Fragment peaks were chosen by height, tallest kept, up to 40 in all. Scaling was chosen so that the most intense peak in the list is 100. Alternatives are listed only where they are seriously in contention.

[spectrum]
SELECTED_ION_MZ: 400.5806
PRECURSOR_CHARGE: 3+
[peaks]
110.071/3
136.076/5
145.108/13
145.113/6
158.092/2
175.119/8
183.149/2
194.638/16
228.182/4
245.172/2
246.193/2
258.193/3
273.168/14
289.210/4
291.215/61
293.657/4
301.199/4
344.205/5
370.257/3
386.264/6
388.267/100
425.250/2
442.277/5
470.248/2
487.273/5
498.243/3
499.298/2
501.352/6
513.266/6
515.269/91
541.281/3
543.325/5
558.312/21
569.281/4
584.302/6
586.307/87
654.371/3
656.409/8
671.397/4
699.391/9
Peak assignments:
ion	m/z
intact tag	145.108
y2^2	194.638
a1	245.172
b1	273.168
y1	291.215
b2	344.205
y2-H2O	370.257
y2	388.267
a4	487.273
b4-NH3	498.243
y3	501.352
b4	515.269
a5	558.312
b5-NH3	569.281
b5	586.307
a6	671.397
b6	699.391
Best candidate: (+144.10)-QAGNALLPK(+144.10) [near certain]
Modified residues: an iTRAQ 4-plex tag on the N-terminus and an iTRAQ 4-plex tag on K9
Intensity explained: 82%
Bonds covered: 7 of 8
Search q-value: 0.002
Protein's organism: Mus musculus
Neutral mass: 1198.720 Da
Peptide ends: one end was not made by the enzyme
Order not shown by the fragments: G3-N4

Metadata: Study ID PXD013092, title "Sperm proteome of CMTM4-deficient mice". The sample was prepared from Mus musculus. Enzyme used for proteolysis: trypsin. Acquisition instrument: Q Exactive.